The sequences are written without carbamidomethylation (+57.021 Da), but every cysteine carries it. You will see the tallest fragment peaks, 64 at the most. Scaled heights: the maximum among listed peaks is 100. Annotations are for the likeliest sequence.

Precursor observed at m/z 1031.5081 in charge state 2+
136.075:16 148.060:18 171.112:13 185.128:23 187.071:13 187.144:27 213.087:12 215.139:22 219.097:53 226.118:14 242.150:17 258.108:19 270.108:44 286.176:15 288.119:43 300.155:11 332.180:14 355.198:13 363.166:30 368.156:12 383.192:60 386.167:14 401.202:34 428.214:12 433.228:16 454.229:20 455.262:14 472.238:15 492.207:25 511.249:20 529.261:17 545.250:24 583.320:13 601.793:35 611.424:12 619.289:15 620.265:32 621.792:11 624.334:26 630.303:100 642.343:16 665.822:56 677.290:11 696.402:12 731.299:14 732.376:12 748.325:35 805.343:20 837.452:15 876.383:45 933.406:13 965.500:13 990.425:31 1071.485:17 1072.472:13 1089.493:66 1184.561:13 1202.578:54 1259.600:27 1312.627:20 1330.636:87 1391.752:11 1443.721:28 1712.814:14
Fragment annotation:
148.06	y_1 +E
219.10	y_2 +A
332.18	y_3 +I
433.23	y_4 +T
619.29	y_6 +GE
732.38	y_7 +I
363.17	b_3 +YAQ
492.21	b_4 +E
620.27	b_5 +Q
677.29	b_6 +G
748.33	b_7 +A
805.34	b_8 +G
876.38	b_9 +A
933.41	b_10 +G
990.43	b_11 +G
1089.49	b_12 +V
1202.58	b_13 +L
1259.60	b_14 +G
1330.64	b_15 +A
1443.72	b_16 +I
731.30	b_7-NH3
1071.49	b_12-H2O
1072.47	b_12-NH3
1184.56	b_13-H2O
1312.63	b_15-H2O
1712.81	b_19-H2O
171.11	LG internal
185.13	AI internal
187.07	GE internal
187.14	TI-CO internal
215.14	TI internal
242.15	LGA internal
258.11	QE internal
270.11	GET-H2O internal
286.18	TIA internal
288.12	GET internal
300.16	IGE internal
368.16	QEQ-H2O internal
386.17	QEQ internal
401.20	IGET internal
136.08	imm Y
Putative IDs:
#1 YAQEQGAGAGGVLGAIGETIAE (confident, 99%)
Modifications: none
Monoisotopic mass: 2061.0015 Da
Order not fixed by the main ion series: Y1-Q3, G17-E18

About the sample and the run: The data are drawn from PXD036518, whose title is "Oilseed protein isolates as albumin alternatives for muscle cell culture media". Sample conditions: organism: Brassica napus; material: rapeseed protein isolate; extract: alkaline extraction, acid precipitation, soluble at pH 7.2, ultrafiltration 3 kDa. Digestion of the proteins employed trypsin. Mass spectrometer: Orbitrap Exploris 480. Fragmentation method: HCD.